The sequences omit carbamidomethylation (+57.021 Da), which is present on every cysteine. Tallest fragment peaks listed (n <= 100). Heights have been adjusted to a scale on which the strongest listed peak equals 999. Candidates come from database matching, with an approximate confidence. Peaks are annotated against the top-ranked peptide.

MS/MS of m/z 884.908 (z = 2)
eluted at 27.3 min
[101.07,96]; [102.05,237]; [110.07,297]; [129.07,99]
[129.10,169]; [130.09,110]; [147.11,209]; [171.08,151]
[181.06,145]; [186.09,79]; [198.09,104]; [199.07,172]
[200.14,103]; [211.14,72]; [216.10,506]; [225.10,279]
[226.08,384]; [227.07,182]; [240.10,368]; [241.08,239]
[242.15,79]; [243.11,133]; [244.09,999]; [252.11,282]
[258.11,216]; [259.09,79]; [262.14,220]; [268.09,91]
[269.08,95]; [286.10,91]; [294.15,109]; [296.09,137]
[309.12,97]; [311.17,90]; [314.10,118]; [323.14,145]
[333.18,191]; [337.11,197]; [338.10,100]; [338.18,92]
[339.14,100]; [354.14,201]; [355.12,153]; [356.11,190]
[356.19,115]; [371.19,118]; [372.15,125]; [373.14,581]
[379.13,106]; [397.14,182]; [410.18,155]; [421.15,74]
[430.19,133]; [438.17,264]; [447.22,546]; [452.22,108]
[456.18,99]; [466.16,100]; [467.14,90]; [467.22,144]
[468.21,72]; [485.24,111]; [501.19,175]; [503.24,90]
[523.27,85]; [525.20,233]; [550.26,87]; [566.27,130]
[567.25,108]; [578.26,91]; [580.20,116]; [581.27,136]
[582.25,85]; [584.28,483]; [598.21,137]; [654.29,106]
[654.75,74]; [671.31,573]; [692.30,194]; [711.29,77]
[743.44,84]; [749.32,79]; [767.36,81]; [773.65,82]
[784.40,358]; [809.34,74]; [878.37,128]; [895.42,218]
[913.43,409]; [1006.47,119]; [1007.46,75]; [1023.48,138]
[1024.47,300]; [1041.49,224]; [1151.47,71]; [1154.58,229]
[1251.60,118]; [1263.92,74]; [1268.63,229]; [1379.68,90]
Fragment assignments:
147.11: y1
262.14: y2
333.18: y3
447.22: y4
584.28: y5
671.31: y6
784.40: y7
913.43: y8
1041.49: y9
1154.58: y10
1268.63: y11
244.09: b2
373.14: b3
501.19: b4
129.10: y1-H2O
130.09: y1-NH3
430.19: y4-NH3
566.27: y5-H2O
567.25: y5-NH3
654.29: y6-NH3
767.36: y7-NH3
895.42: y8-H2O
1023.48: y9-H2O
1024.47: y9-NH3
1251.60: y11-NH3
226.08: b2-H2O
227.07: b2-NH3
355.12: b3-H2O
356.11: b3-NH3
598.21: b5-NH3
711.29: b6-NH3
216.10: a2
186.09: internal-NA
225.10: internal-SH
240.10: internal-EQ-H2O
241.08: internal-EE-H2O
242.15: internal-LQ
243.11: internal-QN
252.11: internal-HN
258.11: internal-EQ
259.09: internal-EE
323.14: internal-HNA
338.18: internal-LSH
339.14: internal-SHN
354.14: internal-EQN-H2O
356.19: internal-QNL
371.19: internal-LQE
372.15: internal-EQN
410.18: internal-SHNA
438.17: internal-HNAD
452.22: internal-LSHN
467.22: internal-ELSH
101.07: Imm-Q
102.05: Imm-E
110.07: Imm-H
Peptide candidates:
- NEEQNLQELSHNADK [99%]
Mods: none
Formula: C71H113N23O30
Intensity explained: 72%
Observed mass: 1767.801 Da
Residues whose order the peaks leave open: N1-E2

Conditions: The sample: run type: standard. MS/MS fragmentation: HCD. The peptides are synthetic standards.